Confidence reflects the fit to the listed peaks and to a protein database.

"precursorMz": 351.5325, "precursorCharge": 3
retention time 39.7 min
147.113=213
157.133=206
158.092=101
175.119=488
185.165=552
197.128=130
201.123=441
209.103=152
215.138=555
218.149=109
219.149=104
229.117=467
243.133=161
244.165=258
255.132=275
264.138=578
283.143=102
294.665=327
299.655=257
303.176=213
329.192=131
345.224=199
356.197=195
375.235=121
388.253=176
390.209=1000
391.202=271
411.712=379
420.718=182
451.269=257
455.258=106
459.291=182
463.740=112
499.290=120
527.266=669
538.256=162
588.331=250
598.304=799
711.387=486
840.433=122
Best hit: IVELAHSGAR
Confidence in the match: confident, 99%
Chemical formula: C45H77N15O14
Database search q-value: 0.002
Species: Rattus norvegicus
Neutral mass: 1051.576 Da
Order taken from the database: I1-V2, G8-A9
Annotation: y4+ (390.21) | y6+ (598.30) | y5+ (527.27) | y5++ (264.14) | int(EL-CO) (215.14) | a2+ (185.17) | y1+ (175.12) | y7+ (711.39) | int(VE) (229.12) | int(VE-CO) (201.12) | y8-H2O++ (411.71) | y5-H2O++ (255.13) | y6++ (299.66) | y3+ (303.18) | y7++ (356.20) | y8++ (420.72) | int(EL) (243.13) | int(AH) (209.10) | y8+ (840.43) | y1-NH3+ (158.09)

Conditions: Sample origin: Rattus norvegicus. Experimental condition: material: beta cell line (insulinoma cells); extract: anti-FLAG co-immunoprecipitate, on-bead tryptic digest. The protease used was trypsin. Measured on Q Exactive (HCD).